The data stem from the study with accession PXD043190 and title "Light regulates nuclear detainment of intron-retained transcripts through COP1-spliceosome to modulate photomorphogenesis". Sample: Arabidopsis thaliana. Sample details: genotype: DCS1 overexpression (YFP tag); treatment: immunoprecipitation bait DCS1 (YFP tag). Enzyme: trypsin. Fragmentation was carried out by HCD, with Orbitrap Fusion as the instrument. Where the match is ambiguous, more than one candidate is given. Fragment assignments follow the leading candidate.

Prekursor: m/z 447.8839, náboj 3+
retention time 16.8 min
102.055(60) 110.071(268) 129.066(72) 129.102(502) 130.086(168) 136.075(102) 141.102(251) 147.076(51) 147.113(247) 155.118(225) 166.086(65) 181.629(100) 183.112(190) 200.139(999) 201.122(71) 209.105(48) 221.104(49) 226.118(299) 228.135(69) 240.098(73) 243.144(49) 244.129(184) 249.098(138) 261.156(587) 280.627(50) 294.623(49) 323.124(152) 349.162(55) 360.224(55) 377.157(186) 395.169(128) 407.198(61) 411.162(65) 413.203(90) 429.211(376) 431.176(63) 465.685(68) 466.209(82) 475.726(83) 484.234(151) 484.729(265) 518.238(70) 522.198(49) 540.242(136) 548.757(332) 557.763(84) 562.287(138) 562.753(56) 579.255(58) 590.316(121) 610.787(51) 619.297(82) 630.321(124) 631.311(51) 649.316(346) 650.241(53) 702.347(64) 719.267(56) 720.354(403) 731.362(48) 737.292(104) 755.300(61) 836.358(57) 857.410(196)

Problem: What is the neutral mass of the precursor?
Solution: Take the m/z, subtract 1.00728, multiply what remains by 3, and you get 1340.630 Da.

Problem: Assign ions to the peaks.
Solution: E immonium 102.055, H immonium 110.071, y1-H2O 129.102, y1-NH3 130.086, y1 147.113, a2 200.139, HA internal 209.105, b2 228.135, y2-H2O 243.144, y2-NH3 244.129, y2 261.156, y3 360.224, EQH-H2O internal 377.157, EQH internal 395.169, HASD internal 411.162, y8^2 429.211, y9-H2O^2 484.234, y9-NH3^2 484.729, y10-H2O^2 548.757, y10^2 557.763, y5 562.287, y6-H2O 631.311, y6 649.316, y7-H2O 702.347, y7 720.354, y8 857.410

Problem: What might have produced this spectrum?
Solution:
1) NIEQHASDSVNK - high

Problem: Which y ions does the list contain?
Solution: y1, y2, y3, y5, y6, y7, y8 and y10.

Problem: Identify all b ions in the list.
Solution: b2.

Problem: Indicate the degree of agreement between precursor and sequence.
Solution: Taking 447.8846 as the calculated m/z, the error equals -1.6 ppm.